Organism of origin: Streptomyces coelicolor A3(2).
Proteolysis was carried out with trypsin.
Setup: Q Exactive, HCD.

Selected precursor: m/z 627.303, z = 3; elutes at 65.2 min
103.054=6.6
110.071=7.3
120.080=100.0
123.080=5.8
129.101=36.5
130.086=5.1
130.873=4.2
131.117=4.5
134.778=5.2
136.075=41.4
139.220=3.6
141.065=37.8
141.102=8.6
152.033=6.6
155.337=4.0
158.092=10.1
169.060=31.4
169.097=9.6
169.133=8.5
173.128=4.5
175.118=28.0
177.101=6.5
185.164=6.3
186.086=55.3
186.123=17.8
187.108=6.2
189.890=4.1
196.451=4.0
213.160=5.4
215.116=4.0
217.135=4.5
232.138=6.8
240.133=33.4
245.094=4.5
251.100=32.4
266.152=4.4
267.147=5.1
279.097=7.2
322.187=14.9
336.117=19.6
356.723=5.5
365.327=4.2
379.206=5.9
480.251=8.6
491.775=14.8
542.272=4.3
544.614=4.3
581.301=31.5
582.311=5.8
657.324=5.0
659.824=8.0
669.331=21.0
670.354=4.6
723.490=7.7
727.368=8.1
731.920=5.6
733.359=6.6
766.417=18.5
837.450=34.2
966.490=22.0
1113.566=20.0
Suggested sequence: ANVDYGFFEAK[Carbamidomethyl]TTFGR [90%]
Modified residues: carbamidomethylation on K11
Chemical formula: C86H122N22O26
Bonds covered: 10 of 15
Protein's organism: Streptomyces coelicolor
Precursor neutral mass: 1878.887 Da
Residues whose order the peaks leave open: A1-N2, V3-F7
Matched peaks: 120.080 = immonium F, 186.086 = b(2), 136.075 = immonium Y, 837.450 = y(7), 251.100 = int. DY-CO, 581.301 = y(5), 169.060 = b(2)-NH3, 175.118 = y(1), 966.490 = y(8), 1113.566 = y(9), 336.117 = int. DYG, 766.417 = y(6), 158.092 = a(2), 480.251 = y(4), 279.097 = int. DY, 232.138 = y(2), 379.206 = y(3), 267.147 = b(3)-H2O, 215.116 = y(2)-NH3